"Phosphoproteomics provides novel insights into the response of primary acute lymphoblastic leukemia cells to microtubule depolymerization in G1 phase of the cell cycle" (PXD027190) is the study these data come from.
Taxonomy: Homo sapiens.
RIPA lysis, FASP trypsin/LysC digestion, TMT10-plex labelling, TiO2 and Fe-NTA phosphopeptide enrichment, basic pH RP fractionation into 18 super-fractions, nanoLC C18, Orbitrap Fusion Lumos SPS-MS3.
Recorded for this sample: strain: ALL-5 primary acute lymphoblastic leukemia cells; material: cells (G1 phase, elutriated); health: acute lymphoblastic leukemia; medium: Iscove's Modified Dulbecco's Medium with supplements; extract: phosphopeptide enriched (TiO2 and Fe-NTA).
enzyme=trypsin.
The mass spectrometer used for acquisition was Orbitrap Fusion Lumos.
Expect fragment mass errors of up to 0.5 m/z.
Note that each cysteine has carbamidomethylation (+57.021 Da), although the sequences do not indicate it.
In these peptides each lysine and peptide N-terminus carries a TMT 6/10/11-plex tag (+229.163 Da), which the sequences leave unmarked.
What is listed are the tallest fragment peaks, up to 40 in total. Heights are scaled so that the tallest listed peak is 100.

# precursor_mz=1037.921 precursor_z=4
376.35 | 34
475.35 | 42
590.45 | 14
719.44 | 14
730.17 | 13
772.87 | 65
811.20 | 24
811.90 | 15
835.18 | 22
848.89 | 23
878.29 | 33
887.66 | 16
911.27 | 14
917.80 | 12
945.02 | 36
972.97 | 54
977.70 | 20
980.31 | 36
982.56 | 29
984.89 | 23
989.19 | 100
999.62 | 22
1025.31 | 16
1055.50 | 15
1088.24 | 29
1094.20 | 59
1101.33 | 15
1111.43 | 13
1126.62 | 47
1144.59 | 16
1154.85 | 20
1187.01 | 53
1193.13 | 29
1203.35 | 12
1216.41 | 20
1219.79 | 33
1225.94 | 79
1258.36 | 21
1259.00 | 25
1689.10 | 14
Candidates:
1. VDEEDS[Phospho]DEES[Phospho]HHDEMSEQEEELEDDPTVVK: 40%
2. VDEEDS[Phospho]DEESHHDEMS[Phospho]EQEEELEDDPTVVK: 30%
3. VDEEDSDEES[Phospho]HHDEMS[Phospho]EQEEELEDDPTVVK: 20%
Precursor neutral mass: 4147.655 Da
Fragment ions under the best match:
* 376.35 = y1
* 475.35 = y2
* 772.87 = y5
* 887.66 = y6
* 945.02 = y14^2+
* 1088.24 = b24^3+
* 1126.62 = b25^3+
* 1203.35 = y28-H3PO4^3+
* 972.97 = b14-H3PO4^2+
* 1094.20 = b25-H3PO4^3+
* 1193.13 = y27^3+ or b28-H3PO4^3+
* 1225.94 = b28^3+ or b29-H3PO4^3+
* 1689.10 = b25^2+ or b26-H3PO4^2+